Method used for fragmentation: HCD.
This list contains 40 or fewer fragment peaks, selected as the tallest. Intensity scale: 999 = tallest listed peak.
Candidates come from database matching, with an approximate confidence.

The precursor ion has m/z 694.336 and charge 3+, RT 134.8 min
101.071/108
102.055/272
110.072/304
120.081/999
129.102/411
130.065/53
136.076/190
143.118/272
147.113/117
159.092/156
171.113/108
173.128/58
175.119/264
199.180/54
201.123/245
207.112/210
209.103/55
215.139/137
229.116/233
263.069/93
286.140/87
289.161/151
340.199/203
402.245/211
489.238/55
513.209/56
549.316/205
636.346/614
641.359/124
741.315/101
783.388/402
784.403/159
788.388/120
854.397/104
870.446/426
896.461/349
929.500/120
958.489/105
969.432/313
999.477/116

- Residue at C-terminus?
  Arginine, symbol R.

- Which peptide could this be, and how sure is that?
  IDEVHM(+15.99)LDIESFSFLNR (0.99)

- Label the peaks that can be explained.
  175.119 [y1 +R]; 289.161 [y2 +N]; 402.245 [y3 +L]; 549.316 [y4 +F]; 636.346 [y5 +S]; 870.446 [y7 +SF]; 229.116 [b2 +ID]; 741.315 [b6]; 969.432 [b8 +LD]; 201.123 [a2]; 489.238 [int. M(+15.99)LDI]; 513.209 [int. EVHM(+15.99)]; 102.055 [immonium E]; 110.072 [immonium H]; 120.081 [immonium F]

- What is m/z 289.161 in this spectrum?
  The ion at m/z 289.161 is y2, corresponding to the last 2 residues (NR), charge 1+.

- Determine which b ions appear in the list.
  b2, b6 and b8.